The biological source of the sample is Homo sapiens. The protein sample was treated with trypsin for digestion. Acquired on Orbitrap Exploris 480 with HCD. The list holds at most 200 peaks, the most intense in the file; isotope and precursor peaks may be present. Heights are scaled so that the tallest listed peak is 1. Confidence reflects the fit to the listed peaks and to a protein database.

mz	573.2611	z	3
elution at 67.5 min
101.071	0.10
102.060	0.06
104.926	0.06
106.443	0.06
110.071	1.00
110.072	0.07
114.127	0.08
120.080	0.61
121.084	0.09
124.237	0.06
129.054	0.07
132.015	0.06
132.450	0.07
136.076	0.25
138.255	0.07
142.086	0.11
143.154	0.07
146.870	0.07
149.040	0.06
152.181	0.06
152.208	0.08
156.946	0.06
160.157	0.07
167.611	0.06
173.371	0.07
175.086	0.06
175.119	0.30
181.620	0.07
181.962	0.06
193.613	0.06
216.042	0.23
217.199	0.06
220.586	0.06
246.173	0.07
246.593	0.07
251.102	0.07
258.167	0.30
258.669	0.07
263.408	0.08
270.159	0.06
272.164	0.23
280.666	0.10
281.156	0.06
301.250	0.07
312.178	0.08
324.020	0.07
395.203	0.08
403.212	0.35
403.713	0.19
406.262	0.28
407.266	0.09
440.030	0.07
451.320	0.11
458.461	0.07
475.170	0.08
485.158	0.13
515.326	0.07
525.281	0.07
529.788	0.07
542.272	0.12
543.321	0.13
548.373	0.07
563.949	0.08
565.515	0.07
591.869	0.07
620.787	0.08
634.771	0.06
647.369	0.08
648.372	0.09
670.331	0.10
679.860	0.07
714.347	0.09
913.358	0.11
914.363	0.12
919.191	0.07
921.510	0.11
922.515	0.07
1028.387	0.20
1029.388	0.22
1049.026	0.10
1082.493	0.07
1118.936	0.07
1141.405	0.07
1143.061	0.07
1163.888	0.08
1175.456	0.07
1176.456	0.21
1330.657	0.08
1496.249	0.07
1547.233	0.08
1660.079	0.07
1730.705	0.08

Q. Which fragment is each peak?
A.
175.119	y1 +R
395.203	y3 +GY
542.272	y4 +F
670.331	y5 +Q
913.358	y6 +Y[+79.9663]
1028.387	y7 +D
1175.456	y8 +F
406.262	b1 +[+304.2071]-T
543.321	b2 +H
272.164	b2 2+
403.212	b4 2+ +FD
515.326	a2
101.071	immonium Q
110.071	immonium H
120.080	immonium F
136.076	immonium Y
216.042	immonium Y(ph)
121.084	immonium F M+1
403.713	b4 2+ M+1
407.266	b1 M+1
914.363	y6 M+1
1029.388	y7 M+1

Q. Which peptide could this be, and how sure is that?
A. [+304.2071]-THFDY[+79.9663]QFGYR, 0.99